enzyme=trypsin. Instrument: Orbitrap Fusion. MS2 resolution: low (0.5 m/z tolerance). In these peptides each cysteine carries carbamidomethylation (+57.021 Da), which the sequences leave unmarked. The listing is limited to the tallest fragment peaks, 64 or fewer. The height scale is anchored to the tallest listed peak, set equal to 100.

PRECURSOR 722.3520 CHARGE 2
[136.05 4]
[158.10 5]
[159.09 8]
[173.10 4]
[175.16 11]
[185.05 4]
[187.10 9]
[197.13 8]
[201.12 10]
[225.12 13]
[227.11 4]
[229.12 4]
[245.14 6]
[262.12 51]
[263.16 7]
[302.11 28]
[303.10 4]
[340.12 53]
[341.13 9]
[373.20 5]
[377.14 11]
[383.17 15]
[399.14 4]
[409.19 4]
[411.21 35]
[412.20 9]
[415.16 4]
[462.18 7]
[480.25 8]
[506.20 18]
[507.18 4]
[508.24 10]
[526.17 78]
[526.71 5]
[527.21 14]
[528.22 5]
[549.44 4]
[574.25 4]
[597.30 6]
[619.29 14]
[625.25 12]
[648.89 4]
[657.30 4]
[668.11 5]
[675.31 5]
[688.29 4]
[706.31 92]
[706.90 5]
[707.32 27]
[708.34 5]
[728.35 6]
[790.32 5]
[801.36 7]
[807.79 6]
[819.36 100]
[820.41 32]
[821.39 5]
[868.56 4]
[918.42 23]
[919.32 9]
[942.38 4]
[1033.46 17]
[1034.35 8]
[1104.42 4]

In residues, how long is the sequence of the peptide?
Residues: 13.

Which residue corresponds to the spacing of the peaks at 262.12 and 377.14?
The interval measures 115.02 and matches aspartate (D), residue mass 115.03.

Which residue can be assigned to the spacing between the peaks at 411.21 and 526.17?
The spacing of 114.96 matches aspartate (D), whose residue mass is 115.03.

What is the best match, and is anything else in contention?
[-17.0265]-QLDADVISIEDSR [0.99]

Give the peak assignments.
175.16 y1
262.12 y2
377.14 y3
506.20 y4
619.29 y5
706.31 y6
819.36 y7
918.42 y8
1033.46 y9
225.12 b2
340.12 b3
411.21 b4
526.17 b5
625.25 b6
158.10 y1-NH3
245.14 y2-NH3
688.29 y6-H2O
801.36 y7-H2O
197.13 a2
383.17 a4
597.30 a6
508.24 b5-H2O or y9-H2O++
412.20 b4 M+1
507.18 y4 M+1
820.41 y7 M+1
919.32 y8 M+1
1034.35 y9 M+1

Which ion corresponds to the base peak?
m/z 819.36 corresponds to y7, i.e. the last 7 residues (ISIEDSR), charge 1+.

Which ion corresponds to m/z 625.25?
Assignment for m/z 625.25: b6, i.e. the first 6 residues (QLDADV), charge 1+.

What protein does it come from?
5-methyltetrahydropteroyltriglutamate--homocysteine methyltransferase (metE, Q117R7), residues 647 to 659.